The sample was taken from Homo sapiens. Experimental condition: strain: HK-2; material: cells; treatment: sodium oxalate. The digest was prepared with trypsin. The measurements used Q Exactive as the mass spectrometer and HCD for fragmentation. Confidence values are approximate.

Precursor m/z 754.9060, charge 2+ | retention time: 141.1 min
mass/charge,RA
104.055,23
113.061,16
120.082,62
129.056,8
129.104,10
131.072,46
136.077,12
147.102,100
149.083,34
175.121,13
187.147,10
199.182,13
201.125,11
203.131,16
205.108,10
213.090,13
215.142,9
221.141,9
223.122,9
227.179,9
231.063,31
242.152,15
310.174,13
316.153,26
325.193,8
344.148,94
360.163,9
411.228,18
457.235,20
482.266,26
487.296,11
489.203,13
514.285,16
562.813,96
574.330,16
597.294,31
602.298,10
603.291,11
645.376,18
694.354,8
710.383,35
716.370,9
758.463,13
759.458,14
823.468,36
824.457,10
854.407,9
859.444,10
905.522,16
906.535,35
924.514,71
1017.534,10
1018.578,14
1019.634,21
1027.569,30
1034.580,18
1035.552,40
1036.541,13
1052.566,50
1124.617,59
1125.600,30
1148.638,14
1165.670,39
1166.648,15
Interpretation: DDILQTLLDATYK
ID confidence: 99%
Also possible: n/a
PTMs: none | Molecular formula: C67H109N15O24 | Mass error: +13.5 ppm | Explained intensity: 38% | Protein's organism: Homo sapiens
Explained peaks:
mz,ion
129.104,y1-H2O
136.077,imm Y
231.063,b2
310.174,y2
316.153,a3
344.148,b3
411.228,y3
457.235,b4
482.266,y4
574.330,y10-H2O++
597.294,y5
710.383,y6
823.468,y7
924.514,y8
1035.552,y9-NH3
1052.566,y9
1148.638,y10-NH3
1165.670,y10